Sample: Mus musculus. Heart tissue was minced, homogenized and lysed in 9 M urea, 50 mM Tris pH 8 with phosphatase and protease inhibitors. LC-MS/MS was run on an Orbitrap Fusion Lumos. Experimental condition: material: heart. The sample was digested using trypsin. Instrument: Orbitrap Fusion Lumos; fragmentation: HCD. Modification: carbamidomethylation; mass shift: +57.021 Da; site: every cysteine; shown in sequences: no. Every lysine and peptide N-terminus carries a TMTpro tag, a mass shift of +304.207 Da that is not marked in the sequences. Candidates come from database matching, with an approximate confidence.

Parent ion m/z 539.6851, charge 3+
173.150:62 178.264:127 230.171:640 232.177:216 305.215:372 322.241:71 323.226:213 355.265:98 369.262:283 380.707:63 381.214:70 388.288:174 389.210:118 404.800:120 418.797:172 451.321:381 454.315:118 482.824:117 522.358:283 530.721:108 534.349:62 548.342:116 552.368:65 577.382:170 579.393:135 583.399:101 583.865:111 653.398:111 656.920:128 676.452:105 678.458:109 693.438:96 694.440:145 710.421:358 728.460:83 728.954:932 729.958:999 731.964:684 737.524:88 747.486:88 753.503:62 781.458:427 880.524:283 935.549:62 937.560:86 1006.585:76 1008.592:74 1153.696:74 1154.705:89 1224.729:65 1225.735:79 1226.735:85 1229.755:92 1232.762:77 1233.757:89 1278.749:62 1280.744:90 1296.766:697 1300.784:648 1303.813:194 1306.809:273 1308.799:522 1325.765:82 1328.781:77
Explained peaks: 451.32 -> y1; 522.36 -> y2; 653.40 -> y3; 710.42 -> y4; 781.46 -> y5; 880.52 -> y6; 737.52 -> b1; 369.26 -> b1(2+); 418.80 -> b2(2+); 454.32 -> b3(2+); 482.82 -> b4(2+); 548.34 -> b5(2+); 583.87 -> b6(2+); 305.22 -> tag ion
Proposed sequence: KVAGMAK
ID confidence: very high, 99%
Modified residues: only the fixed ones
Formula: C54[13C]21H132N12[15N]6O17S
Error: +4.3 ppm
Intensity explained: 25%
Cleavages seen: 6 of 6
Protein's organism: Mus musculus
Stretches of unproven order: none